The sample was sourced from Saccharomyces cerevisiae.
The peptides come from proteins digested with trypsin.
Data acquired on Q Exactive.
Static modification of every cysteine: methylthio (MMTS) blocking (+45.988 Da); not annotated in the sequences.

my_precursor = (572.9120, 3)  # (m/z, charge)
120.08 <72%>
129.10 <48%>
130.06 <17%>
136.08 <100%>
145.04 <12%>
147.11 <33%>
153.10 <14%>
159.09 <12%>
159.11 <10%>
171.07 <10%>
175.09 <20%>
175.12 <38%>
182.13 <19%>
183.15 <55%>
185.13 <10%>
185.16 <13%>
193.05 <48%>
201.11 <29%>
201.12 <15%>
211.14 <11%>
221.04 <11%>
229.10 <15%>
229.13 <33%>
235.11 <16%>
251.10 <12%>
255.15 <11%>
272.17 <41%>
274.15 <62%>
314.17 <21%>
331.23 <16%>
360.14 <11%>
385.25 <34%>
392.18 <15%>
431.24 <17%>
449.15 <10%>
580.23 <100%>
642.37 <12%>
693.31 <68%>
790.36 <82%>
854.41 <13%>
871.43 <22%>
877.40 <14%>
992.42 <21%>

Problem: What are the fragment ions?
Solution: 175.12 = y1 +R | 431.24 = y3 +QQ | 580.23 = y4 +C | 693.31 = y5 +L | 790.36 = y6 +P | 877.40 = y7 +S | 992.42 = y8 +D | 221.04 = b2 +CA | 449.15 = b4 +LD | 193.05 = a2 | 183.15 = int. PL-CO | 185.13 = int. AL | 211.14 = int. PL | 360.14 = int. PLC | 392.18 = int. LDY | 136.08 = Y immonium

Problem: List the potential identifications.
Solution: CALDYLDSPLCQQR, high

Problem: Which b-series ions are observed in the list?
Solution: b2 and b4.

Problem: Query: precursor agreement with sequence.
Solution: Compared with the calculated m/z (572.9119), the error amounts to +0.1 ppm.

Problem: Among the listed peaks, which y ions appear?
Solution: y1, y3, y4, y5, y6, y7 and y8.

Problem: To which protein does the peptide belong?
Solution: 1,3-beta-glucan synthase component FKS1 (FKS1, P38631), residues 331 to 344.